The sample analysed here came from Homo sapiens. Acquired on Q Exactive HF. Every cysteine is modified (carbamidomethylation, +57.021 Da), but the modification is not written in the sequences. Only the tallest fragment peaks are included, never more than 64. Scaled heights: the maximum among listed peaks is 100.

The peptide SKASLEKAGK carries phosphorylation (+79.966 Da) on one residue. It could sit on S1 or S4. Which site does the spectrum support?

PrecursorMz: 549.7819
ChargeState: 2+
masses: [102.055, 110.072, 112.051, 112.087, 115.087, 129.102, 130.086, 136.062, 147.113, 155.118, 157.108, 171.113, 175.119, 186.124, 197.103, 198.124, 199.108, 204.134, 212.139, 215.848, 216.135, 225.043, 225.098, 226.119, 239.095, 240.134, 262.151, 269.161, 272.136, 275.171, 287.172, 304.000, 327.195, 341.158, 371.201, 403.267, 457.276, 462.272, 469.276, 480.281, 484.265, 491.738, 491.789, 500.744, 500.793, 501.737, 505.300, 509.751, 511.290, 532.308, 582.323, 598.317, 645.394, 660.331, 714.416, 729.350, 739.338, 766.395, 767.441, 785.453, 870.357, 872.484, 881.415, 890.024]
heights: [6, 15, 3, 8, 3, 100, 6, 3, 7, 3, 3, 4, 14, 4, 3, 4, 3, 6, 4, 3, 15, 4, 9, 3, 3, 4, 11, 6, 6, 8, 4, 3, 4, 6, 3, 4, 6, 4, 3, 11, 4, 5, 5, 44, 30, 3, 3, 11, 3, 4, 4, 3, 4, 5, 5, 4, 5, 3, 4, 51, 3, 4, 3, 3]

Checked against b2 at 216.135 and b3 at 287.172: S4 fits, no fit for S1. The site is S4, and the peptide is written SKAS(+79.97)LEKAGK.

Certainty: high, 99%
Fragment annotation: 147.113 [y1], 204.134 [y2], 275.171 [y3], 403.267 [y4], 532.308 [y5], 645.394 [y6], 216.135 [b2], 287.172 [b3], 129.102 [y1-18], 130.086 [y1-17], 186.124 [y2-18], 714.416 [y7-98], 785.453 [y8-98], 457.276 [y9-98^2], 198.124 [b2-18], 199.108 [b2-17], 269.161 [b3-18], 469.276 [b5-98], 598.317 [b6-98], 500.793 [precursor-98^2], 102.055 [immonium E]